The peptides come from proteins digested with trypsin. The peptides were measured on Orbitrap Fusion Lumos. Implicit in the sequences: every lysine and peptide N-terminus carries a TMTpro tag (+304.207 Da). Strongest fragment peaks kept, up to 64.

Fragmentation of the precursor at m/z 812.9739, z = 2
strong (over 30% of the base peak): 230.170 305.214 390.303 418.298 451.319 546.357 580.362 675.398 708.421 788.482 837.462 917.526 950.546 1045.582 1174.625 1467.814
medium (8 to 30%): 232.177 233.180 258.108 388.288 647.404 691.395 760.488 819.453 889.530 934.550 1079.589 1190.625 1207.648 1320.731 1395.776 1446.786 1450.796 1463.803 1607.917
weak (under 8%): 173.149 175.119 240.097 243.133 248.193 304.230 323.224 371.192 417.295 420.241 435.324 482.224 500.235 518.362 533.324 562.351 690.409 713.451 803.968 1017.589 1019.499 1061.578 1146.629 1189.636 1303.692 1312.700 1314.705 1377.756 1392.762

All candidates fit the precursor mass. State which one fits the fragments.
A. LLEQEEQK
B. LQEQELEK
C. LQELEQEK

LQELEQEK, labeled C. The matched b and y ions number 8 for A, 10 for B and 14 for C.

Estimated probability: 99%
Annotation: {"b1+": 418.30, "b3+": 675.40, "y1+": 451.32, "intact tag": 305.21, "b5+": 917.53, "b2+": 546.36, "b4+": 788.48, "y3+": 708.42, "a1+": 390.30, "y4+": 837.46, "y2+": 580.36, "b7+": 1174.63, "y5+": 950.55, "b6+": 1045.58, "y7+": 1207.65, "a3+": 647.40, "y6+": 1079.59, "y3-NH3+": 691.40, "y7-NH3+": 1190.63, "a4+": 760.49, "y4-H2O+": 819.45, "a5+": 889.53, "internal-QE": 258.11, "a2+": 518.36, "internal-QEL": 371.19, "y3-H2O+": 690.41, "y6-H2O+": 1061.58, "prec-H2O++": 803.97, "y7-H2O+": 1189.64, "a6+": 1017.59, "internal-QELE": 500.24, "y2-H2O+": 562.35, "a7+": 1146.63, "internal-QE-H2O": 240.10, "internal-EL": 243.13}